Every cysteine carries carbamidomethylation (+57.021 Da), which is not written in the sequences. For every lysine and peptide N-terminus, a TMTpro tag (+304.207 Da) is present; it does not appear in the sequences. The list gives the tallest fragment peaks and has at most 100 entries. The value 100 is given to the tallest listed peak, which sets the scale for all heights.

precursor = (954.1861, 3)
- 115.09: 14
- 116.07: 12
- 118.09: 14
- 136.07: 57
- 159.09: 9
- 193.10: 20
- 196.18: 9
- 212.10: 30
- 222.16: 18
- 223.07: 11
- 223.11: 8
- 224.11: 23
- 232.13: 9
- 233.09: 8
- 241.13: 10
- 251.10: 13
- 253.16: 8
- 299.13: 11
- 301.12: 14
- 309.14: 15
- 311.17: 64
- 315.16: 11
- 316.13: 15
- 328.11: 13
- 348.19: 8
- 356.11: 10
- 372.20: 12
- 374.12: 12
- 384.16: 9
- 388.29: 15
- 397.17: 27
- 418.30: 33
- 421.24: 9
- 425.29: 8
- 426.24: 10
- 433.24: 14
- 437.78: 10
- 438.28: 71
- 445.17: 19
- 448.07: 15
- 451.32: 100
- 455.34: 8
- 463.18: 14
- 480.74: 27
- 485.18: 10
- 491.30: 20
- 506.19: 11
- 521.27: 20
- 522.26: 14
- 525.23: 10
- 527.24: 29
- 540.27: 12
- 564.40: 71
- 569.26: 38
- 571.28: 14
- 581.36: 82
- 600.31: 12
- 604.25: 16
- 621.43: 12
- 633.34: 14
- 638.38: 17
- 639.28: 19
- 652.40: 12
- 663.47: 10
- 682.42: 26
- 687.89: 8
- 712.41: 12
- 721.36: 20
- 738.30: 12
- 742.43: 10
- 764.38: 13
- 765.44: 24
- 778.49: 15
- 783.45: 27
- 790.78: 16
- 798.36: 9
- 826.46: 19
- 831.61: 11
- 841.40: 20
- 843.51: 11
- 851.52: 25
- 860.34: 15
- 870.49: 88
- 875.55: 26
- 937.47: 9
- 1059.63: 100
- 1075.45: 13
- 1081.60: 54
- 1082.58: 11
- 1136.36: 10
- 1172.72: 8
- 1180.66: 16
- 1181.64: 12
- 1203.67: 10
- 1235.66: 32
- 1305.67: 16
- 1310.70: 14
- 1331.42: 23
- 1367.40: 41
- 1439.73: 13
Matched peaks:
1059.63 → y7+
451.32 → y1+
870.49 → b5+
581.36 → b2+
564.40 → y2+
438.28 → y5++
311.17 → int. PNV
136.07 → immonium Y
1081.60 → b7+
569.26 → int. PNVEE
418.30 → b1+
783.45 → b4+
397.17 → int. PSPD
682.42 → b3+
875.55 → y5+
765.44 → b4-H2O+
1180.66 → b8+
778.49 → y4+
299.13 → int. SPN
663.47 → y3+
1172.72 → y8+
Peptide call: LYTTSPNVEESYLPSPDVLK 99%
Modifications: only the fixed ones
Calculated monoisotopic mass: 2859.5403 Da
Precursor error: -1.3 ppm
Share of listed intensity explained: 46%
Cleavages seen: 14 of 19
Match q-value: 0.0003
Source protein: Inactive phospholipase C-like protein 2 (PLCL2, Q9UPR0)
Organism: Homo sapiens
Neutral mass: 2859.536 Da

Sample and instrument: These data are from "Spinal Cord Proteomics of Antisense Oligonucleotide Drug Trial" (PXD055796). Source species: Homo sapiens. The sample: run type: fraction series; material: spinal cord tissue; extract: high-pH reversed-phase peptide fraction; fraction: 87. The sample was digested using trypsin. Spectra from Orbitrap Astral, fragmentation method HCD.